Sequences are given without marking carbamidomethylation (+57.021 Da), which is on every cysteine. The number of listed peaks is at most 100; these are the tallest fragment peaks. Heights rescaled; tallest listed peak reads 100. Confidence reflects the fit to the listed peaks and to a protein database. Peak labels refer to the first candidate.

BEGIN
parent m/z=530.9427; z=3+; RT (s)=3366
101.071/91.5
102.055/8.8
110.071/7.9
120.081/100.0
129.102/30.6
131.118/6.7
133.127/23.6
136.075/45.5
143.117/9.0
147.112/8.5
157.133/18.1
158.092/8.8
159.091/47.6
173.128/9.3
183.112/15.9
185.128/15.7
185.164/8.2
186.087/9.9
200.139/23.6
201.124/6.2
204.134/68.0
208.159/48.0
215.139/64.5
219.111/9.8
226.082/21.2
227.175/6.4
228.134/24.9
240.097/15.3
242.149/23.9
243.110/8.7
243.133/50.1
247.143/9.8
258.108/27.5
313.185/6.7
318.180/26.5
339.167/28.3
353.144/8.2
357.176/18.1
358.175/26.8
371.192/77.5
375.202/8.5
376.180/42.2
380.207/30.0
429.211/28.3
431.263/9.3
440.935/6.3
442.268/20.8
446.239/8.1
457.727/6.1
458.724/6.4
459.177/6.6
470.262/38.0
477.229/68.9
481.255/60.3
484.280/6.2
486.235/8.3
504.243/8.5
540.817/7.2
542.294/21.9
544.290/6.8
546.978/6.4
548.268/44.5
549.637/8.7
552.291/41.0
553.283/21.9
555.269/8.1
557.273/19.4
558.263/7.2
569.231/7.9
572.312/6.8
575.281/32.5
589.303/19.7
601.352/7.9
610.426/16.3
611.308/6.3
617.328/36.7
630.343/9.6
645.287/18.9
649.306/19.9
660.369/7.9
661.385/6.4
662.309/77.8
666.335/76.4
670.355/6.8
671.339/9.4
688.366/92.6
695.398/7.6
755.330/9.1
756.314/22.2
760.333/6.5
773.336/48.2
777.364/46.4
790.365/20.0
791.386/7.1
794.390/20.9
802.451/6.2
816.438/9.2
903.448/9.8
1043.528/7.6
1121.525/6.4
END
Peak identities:
- 147.112: y_1 +K
- 204.134: y_2 +G
- 376.180: y_4 +GD
- 477.229: y_5 +T
- 548.268: y_6 +A
- 662.309: y_7 +N
- 790.365: y_8 +Q
- 903.448: y_9 +L
- 243.133: b_2 +IE
- 371.192: b_3 +Q
- 470.262: b_4 +V
- 617.328: b_5 +F
- 688.366: b_6 +A
- 129.102: y_1-H2O
- 358.175: y_4-H2O
- 645.287: y_7-NH3
- 773.336: y_8-NH3
- 666.335: y_13-NH3++
- 670.355: b_6-H2O
- 671.339: b_6-NH3
- 215.139: a_2
- 442.268: a_4
- 660.369: a_6
- 157.133: int. AL-CO
- 158.092: int. NA-CO
- 185.128: int. AL
- 186.087: int. NA
- 200.139: int. QV-CO
- 219.111: int. FA
- 228.134: int. QV
- 240.097: int. EQ-H2O
- 242.149: int. LQ
- 243.110: int. QN
- 247.143: int. VF
- 258.108: int. EQ
- 313.185: int. ALQ
- 318.180: int. VFA
- 339.167: int. EQV-H2O
- 357.176: int. EQV
- 375.202: int. QVF
- 431.263: int. VFAL
- 446.239: int. QVFA
- 504.243: int. EQVF
- 101.071: immonium Q
- 102.055: immonium E
- 120.081: immonium F
Best hit: IEQVFALQNATGDGK 99%
Mods: none
Formula: C69H111N19O24
Calculated monoisotopic mass: 1589.8049 Da
Precursor mass error: +0.8 ppm
Bonds covered: 12 of 14
Protein match: Histone-lysine N-methyltransferase NSD3 (NSD3, Q9BZ95)
Order not shown by the fragments: I1-E2, G12-D13

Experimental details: The sample analysed here came from Homo sapiens. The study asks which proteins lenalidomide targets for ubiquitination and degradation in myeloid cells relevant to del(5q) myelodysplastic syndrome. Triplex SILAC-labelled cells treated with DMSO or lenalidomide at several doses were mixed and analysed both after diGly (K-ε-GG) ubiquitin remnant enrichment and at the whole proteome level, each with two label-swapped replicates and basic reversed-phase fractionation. Recorded for this sample: extract: whole proteome; method: triplex SILAC (light/medium/heavy), basic reversed-phase fractionation, Q Exactive; silac mix: light lenalidomide 1 uM, medium lenalidomide 10 uM, heavy DMSO; fraction: 08. Protease used: trypsin. Fragmentation used: HCD.